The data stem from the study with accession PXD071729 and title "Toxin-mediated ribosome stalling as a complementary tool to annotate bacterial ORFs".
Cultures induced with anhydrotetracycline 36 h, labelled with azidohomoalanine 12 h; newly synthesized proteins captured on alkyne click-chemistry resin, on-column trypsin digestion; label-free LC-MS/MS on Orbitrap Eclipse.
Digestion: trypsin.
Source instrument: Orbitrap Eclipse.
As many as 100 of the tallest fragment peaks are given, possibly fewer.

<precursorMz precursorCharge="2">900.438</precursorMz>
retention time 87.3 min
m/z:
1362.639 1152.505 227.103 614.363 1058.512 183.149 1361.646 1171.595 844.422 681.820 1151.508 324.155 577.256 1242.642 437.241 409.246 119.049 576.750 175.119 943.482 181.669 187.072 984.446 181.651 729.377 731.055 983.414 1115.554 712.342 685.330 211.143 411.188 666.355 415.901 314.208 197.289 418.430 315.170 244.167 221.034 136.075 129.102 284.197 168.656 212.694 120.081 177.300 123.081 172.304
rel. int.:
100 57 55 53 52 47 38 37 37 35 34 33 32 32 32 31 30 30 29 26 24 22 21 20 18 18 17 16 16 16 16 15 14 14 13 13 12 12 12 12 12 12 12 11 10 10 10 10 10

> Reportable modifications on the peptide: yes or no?
No modification to report.

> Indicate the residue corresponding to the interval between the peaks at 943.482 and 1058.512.
Gap of 115.030 observed, consistent with residue mass 115.027 for aspartate (D).

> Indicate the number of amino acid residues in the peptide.
Its length is 17 residues.

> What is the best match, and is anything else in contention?
EELGEALDVDDGPTALR
How sure: confident
Competing matches: n/a

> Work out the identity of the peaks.
  175.119 y1
  411.188 b4-H2O
  614.363 y6
  844.422 y8
  943.482 y9
  1058.512 y10
  1171.595 y11
  1242.642 y12